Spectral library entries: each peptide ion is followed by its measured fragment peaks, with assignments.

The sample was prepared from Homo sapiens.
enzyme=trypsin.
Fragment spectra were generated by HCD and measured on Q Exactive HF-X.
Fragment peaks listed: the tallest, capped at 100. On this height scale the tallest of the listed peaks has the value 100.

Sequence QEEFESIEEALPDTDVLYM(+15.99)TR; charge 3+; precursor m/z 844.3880
175.118	33	y1
183.149	19	?
185.091	18	?
185.128	12	?
185.165	36	?
199.108	10	?
199.181	17	?
201.087	12	?
201.122	28	?
209.139	16	?
211.143	12	?
212.103	14	y3²⁺
213.086	29	?
213.160	20	?
215.138	12	?
216.098	11	?
225.789	10	?
227.102	30	?
227.175	14	?
229.117	17	?
233.164	10	?
237.135	13	?
241.081	12	b2-NH3
243.134	15	?
259.092	44	?
272.169	12	?
276.166	11	y2
277.118	12	?
282.180	10	internal ALP
296.196	11	?
330.128	10	internal EEA
363.202	11	?
396.731	16	?
423.195	13	y3
429.161	24	internal PDTD
485.285	12	?
496.713	14	?
522.268	11	y4-CH4SO
528.225	13	internal PDTDV
557.335	16	?
559.176	10	?
586.264	26	y4
613.334	10	?
613.785	39	y10²⁺
614.299	17	?
635.348	10	y5-CH4SO
646.237	11	b5-NH3
661.367	19	?
663.258	12	b5
699.347	30	y5
732.272	11	b6-H2O
737.383	10	?
747.393	11	?
750.283	12	b6
780.406	11	y6-H2O
791.441	18	?
792.431	11	?
798.415	15	y6
816.424	20	?
828.326	10	?
834.411	15	?
863.356	18	?
909.452	12	?
913.442	15	y7
933.492	11	?
950.488	15	y8-CH4SO
959.530	16	?
964.508	12	?
973.497	12	?
974.414	10	b8-H2O
983.532	14	?
986.531	26	?
992.426	16	b8
1014.492	25	y8
1042.023	13	?
1048.552	23	?
1058.560	11	?
1091.547	14	?
1121.472	16	b9
1127.619	18	?
1129.519	15	y9
1132.587	15	?
1148.104	13	?
1152.569	11	?
1158.617	32	?
1159.589	21	?
1162.573	89	y10-CH4SO
1174.501	13	b10-H2O
1176.647	12	?
1177.636	10	?
1192.485	11	b10
1208.574	16	y10-H2O
1219.648	14	?
1226.565	100	y10
1228.562	31	?
1411.685	10	?
1810.173	15	?
1810.638	23	?
1811.277	37	?
2028.190	10	?
Posterior probability: 0.99

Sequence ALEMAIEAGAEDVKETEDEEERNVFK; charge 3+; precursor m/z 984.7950
217.080	10	?
220.517	22	?
220.543	24	?
225.385	12	?
225.435	13	?
225.765	10	?
229.121	10	?
243.133	13	internal LE
259.166	12	?
259.285	10	?
259.334	9	?
261.156	10	?
281.111	39	?
300.097	11	?
314.126	12	?
314.169	80	b3
316.148	10	?
332.125	14	internal EMA
352.434	9	?
352.982	10	?
385.151	11	?
385.205	20	internal AIEA
418.935	12	?
445.207	27	b4
467.216	13	?
470.268	36	?
471.278	12	?
485.277	12	?
498.230	9	b5-H2O
507.280	8	y4
516.249	48	b5
626.292	10	?
629.326	13	b6
663.387	9	y5
673.350	10	?
685.226	9	?
701.314	8	?
713.727	14	?
787.784	11	?
793.781	10	?
801.358	9	?
844.320	12	?
853.472	11	?
870.759	9	?
876.416	20	y14²⁺
887.408	27	?
958.445	13	?
978.441	10	?
979.445	53	?
979.924	32	?
996.482	18	?
998.450	17	y16²⁺
1025.473	9	y17-NH3²⁺
1026.466	11	?
1033.975	18	y17²⁺
1034.993	11	?
1037.358	12	?
1050.502	21	y8
1062.483	62	y18²⁺
1089.487	11	y19-NH3²⁺
1098.004	71	y19²⁺
1122.571	11	?
1153.512	25	y20-H2O²⁺
1154.493	15	?
1162.526	100	y20²⁺
1163.510	48	?
1214.536	12	b22-H2O²⁺
1219.073	62	y21²⁺
1254.589	45	y22²⁺
1255.574	41	?
1320.098	19	y23²⁺
1321.610	16	b24-NH3²⁺
1328.569	13	?
1385.111	22	?
1395.635	12	y11
1491.633	18	?
1524.622	13	?
1687.624	12	?
1861.876	16	?
1862.321	13	?
1863.185	18	?
1864.775	41	?
1865.546	16	?
1866.843	13	y15
2033.173	11	?
Posterior probability: 0.99

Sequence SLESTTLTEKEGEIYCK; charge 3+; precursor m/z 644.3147
136.076	7	Imm-Y
145.097	6	?
147.113	7	y1
159.092	3	?
171.077	2	internal ST-H2O
173.093	23	?
173.129	100	a2
175.119	4	?
185.093	1	?
187.145	2	internal TL-CO
189.087	1	internal ST
197.129	1	internal TL-H2O
199.072	2	internal ES-H2O
199.108	2	?
201.124	31	b2
215.139	4	internal TL
217.083	2	internal ES
217.134	7	?
220.610	2	?
221.129	1	?
228.135	2	?
241.155	2	?
243.135	2	internal LE
245.128	5	?
250.122	8	y2
254.115	1	?
260.198	2	?
272.124	3	?
272.171	5	?
286.177	4	?
303.177	3	?
330.165	3	b3
333.155	2	?
346.178	2	?
365.146	1	?
367.177	5	?
383.155	3	?
385.186	9	?
400.230	5	?
401.169	4	?
413.186	6	y3
432.221	2	?
446.278	6	?
470.278	3	?
480.262	1	?
485.285	2	?
486.277	2	?
492.749	8	?
496.242	2	?
498.272	5	?
501.754	28	?
516.291	1	?
526.269	3	y4
529.268	3	?
545.306	3	?
547.326	2	?
557.305	2	?
558.300	4	?
600.283	3	y10²⁺
603.282	2	?
612.372	2	?
615.301	2	y16³⁺
626.369	3	?
627.363	1	?
656.825	3	y11²⁺
657.332	5	?
689.371	1	?
707.353	4	y12²⁺
712.333	4	y6
720.358	1	?
748.877	1	?
757.875	4	y13²⁺
758.378	16	?
773.422	3	?
776.402	2	?
787.392	2	?
792.383	2	y14-H2O²⁺
801.389	11	y14²⁺
841.369	4	y7
842.396	2	?
844.909	1	?
847.902	2	?
848.430	2	?
854.456	2	?
855.454	3	?
856.903	7	y15-H2O²⁺
860.447	6	?
865.908	16	y15²⁺
905.447	6	?
957.478	1	?
969.469	3	y8
974.490	7	?
985.471	1	?
1002.501	43	?
1070.559	1	?
1087.577	8	?
1098.515	4	y9
1199.560	8	y10
1205.553	2	?
1312.651	3	y11
Posterior probability: 0.99

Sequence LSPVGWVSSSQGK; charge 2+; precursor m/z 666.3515
101.071	17	Imm-Q
102.055	16	?
104.053	16	?
110.071	43	?
112.087	9	?
115.087	9	?
120.081	40	?
129.066	8	?
129.102	78	y1-H2O
130.065	8	?
130.086	14	y1-NH3
136.075	52	?
143.081	6	?
143.118	6	?
146.063	7	?
147.112	34	y1
155.081	9	?
155.118	7	?
157.134	20	?
159.092	24	Imm-W
161.091	7	?
169.133	100	?
171.076	8	?
173.128	31	a2
175.119	31	?
175.625	6	?
175.884	6	?
183.113	6	b2-H2O
183.149	17	?
185.091	8	?
185.128	20	?
185.164	7	?
186.124	11	y2-H2O
187.143	6	?
189.087	8	?
197.128	56	?
201.123	34	b2
203.121	15	?
204.133	15	y2
211.144	10	?
215.140	7	?
216.097	6	?
220.395	20	?
225.464	7	?
226.118	6	?
231.116	11	?
243.145	9	?
254.149	22	internal PVG
259.340	6	?
270.146	7	?
272.167	10	?
280.166	12	b3-H2O
289.161	6	?
299.138	7	?
300.792	6	?
313.188	7	?
341.181	9	internal SPVG
353.248	6	?
353.293	7	?
359.027	16	?
412.235	12	?
419.217	6	?
440.228	14	internal PVGW
485.283	40	?
506.254	12	y5
507.431	6	?
523.258	7	?
527.253	6	?
538.293	10	?
546.284	8	?
557.282	8	y11-H2O²⁺
566.293	90	y11²⁺
593.289	42	y6
609.326	6	?
609.808	9	y12²⁺
626.322	6	?
627.648	7	?
632.347	7	?
656.776	6	?
689.371	22	?
692.355	39	y7
776.407	33	?
792.717	8	?
810.382	6	?
828.401	9	?
830.441	8	?
837.405	7	?
847.441	26	?
848.427	9	?
851.382	7	?
878.433	23	y8
879.425	8	?
892.943	8	?
917.442	8	y9-H2O
918.468	18	?
935.455	99	y9
1034.528	19	y10
1035.256	6	?
1037.885	7	?
1131.559	19	?
Posterior probability: 0.99

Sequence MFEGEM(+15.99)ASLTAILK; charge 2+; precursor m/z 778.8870
110.071	18	?
120.081	46	Imm-F
129.102	42	y1-H2O
130.065	6	?
130.086	10	y1-NH3
136.075	21	?
141.102	5	?
143.118	4	?
147.112	27	y1
155.081	6	internal TA-H2O
157.133	4	?
159.091	5	?
169.096	9	?
169.133	5	?
171.113	4	?
173.092	4	internal TA
173.128	8	internal SL-CO
175.086	6	?
175.118	20	?
175.616	4	?
175.997	4	?
185.164	6	?
187.070	6	internal EG
197.127	5	internal LT-H2O
199.180	8	internal IL-CO
201.123	11	internal SL
202.082	5	?
206.099	17	?
213.086	6	?
215.140	4	internal LT
217.081	5	?
226.080	4	?
227.175	6	internal IL
228.134	4	?
233.163	4	?
240.097	4	?
242.148	6	?
242.185	4	y2-H2O
249.123	7	internal FE-CO
251.120	100	a2
259.573	4	?
260.196	30	y2
268.165	4	?
272.172	4	?
277.118	16	internal FE
279.115	42	b2
298.102	4	internal EGE-H2O
300.933	4	?
302.116	8	?
306.162	4	?
316.112	4	internal EGE
334.103	5	?
334.144	6	?
373.153	15	?
373.279	8	y3
408.158	11	b3
419.572	4	?
420.524	4	?
444.320	11	y4
445.139	10	?
460.771	4	?
478.298	4	?
485.281	12	?
507.622	4	?
508.599	5	?
520.221	9	?
545.365	13	y5
598.830	7	?
626.606	5	?
627.740	4	?
628.334	4	?
639.826	4	y12²⁺
653.375	7	?
655.352	4	?
658.456	7	y6
686.353	4	?
689.367	5	?
704.356	4	y13-H2O²⁺
713.371	6	y13²⁺
745.482	21	y7
746.886	4	precursor-CH4SO²⁺
752.449	4	?
761.382	6	?
776.397	8	?
794.793	4	?
816.518	22	y8
847.437	6	?
873.444	4	?
899.552	9	y9-CH4SO
918.479	4	?
920.521	8	?
963.558	16	y9
1028.581	4	?
1085.612	17	y11-CH4SO
1092.581	4	y10
1149.622	25	y11
1214.652	9	?
1260.630	4	y12-H2O
1278.652	14	y12
1410.019	4	?
Posterior probability: 0.99